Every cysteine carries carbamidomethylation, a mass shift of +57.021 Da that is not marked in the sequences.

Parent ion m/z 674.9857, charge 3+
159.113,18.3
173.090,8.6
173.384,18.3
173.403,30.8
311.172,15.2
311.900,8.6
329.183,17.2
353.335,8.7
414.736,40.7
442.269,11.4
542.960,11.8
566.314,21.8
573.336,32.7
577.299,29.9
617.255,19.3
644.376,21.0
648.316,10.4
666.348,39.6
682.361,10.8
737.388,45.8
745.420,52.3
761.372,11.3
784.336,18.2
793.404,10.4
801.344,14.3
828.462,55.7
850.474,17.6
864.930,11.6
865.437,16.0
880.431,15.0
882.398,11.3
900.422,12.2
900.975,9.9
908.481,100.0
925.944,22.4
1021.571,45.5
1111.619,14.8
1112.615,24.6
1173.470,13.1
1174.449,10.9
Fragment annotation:
y_6	666.348
y_7	737.388
y_8	850.474
y_17²⁺	925.944
b_2	173.090
b_11	1173.470
Top candidate: ATEEFNHDGTALATM[Oxidation]LASK, probability 60%
Precursor neutral mass: 2021.935 Da
Likely co-fragmented peptide: VTQLYTAPTSIR, 2+, precursor 675.37. Ions: b_3 329.183, b_4 442.269, y_5 573.336, y_6 644.376, y_7 745.420, y_8 908.481, y_9 1021.571

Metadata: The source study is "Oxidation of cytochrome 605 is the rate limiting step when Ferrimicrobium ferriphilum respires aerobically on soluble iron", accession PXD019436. This sample is of Ferrimicrobium acidiphilum DSM 19497 origin. Experimental condition: run type: fraction series; strain: DSM 19497; material: cells; fraction: basic reverse phase fraction 10. Enzyme used for proteolysis: trypsin. The instrument was Orbitrap Fusion, and the fragmentation method was HCD.